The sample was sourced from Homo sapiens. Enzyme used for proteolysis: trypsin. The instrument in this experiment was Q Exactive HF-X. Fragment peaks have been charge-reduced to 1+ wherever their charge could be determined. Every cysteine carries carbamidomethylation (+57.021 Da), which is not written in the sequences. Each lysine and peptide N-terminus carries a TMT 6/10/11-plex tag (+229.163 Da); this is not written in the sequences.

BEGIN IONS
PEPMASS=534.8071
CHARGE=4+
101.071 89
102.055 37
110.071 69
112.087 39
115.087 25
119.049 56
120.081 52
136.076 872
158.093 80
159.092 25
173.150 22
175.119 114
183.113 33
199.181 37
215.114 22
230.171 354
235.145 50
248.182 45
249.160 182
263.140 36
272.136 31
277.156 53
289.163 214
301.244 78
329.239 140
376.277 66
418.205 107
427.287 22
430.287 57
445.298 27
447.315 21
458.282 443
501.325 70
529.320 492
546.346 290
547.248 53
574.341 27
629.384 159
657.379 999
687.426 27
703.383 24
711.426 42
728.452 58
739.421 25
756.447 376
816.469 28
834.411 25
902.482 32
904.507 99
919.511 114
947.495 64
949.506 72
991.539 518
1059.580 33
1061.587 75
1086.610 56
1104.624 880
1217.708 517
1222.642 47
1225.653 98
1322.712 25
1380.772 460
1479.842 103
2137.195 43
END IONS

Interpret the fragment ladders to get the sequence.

The precursor at m/z 534.8071 with charge 4+ has a neutral mass of 2135.199 Da.

y ions read from the C-terminal end; the starting point is water plus a proton (19.018):
y1 175.119: +156.101 = R
y 289.163: +114.044 = possibly N, or G + G
y 418.205: +129.042 = E
y 547.248: +129.043 = E
y 904.507: +357.259 = K(+229.16)
y 991.539: +87.032 = S
y 1104.624: +113.085 = L/I
y 1217.708: +113.084 = L/I
y 1380.772: +163.064 = Y
y 1479.842: +99.070 = V
End of the y ladder to MH+: 656.36 = unidentified residues

b series, read from the N-terminus, starting from a proton (1.007):
b1 329.239: +328.232 = V with the terminal +229.16
b2 458.282: +129.043 = E
b3 529.320: +71.038 = A
b4 657.379: +128.059 = Q
b5 756.447: +99.068 = V
b6 919.511: +163.064 = Y

Result: VEAQVYLLSKEE<114.044>R, incomplete where a mass is shown. Mass does not tell L from I, so L stands for either.

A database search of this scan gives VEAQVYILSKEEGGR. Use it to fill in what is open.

114.044 = GG (calculated 114.043)
Calculated mass 2135.199 Da; observed 2135.199 Da.

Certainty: 0.99
Assigned peaks:
175.119 y1
289.163 y3
418.205 y4
547.248 y5
904.507 y6
991.539 y7
1104.624 y8
1217.708 y9
1380.772 y10
1479.842 y11
329.239 b1
458.282 b2
529.320 b3
657.379 b4
756.447 b5
919.511 b6
158.093 y1-NH3
215.114 y2-NH3
272.136 y3-NH3
1086.610 y8-H2O
739.421 b5-NH3
902.482 b6-NH3
301.244 a1
430.287 a2
501.325 a3
629.384 a4
728.452 a5
235.145 int. VY-CO
249.160 int. YI-CO
263.140 int. VY
277.156 int. YI
427.287 int. SK-H2O
445.298 int. SK
574.341 int. SKE
687.426 int. LSKE
703.383 int. SKEE
101.071 imm(Q)
102.055 imm(E)
112.087 imm(R-NH3)
136.076 imm(Y)
230.171 cleaved tag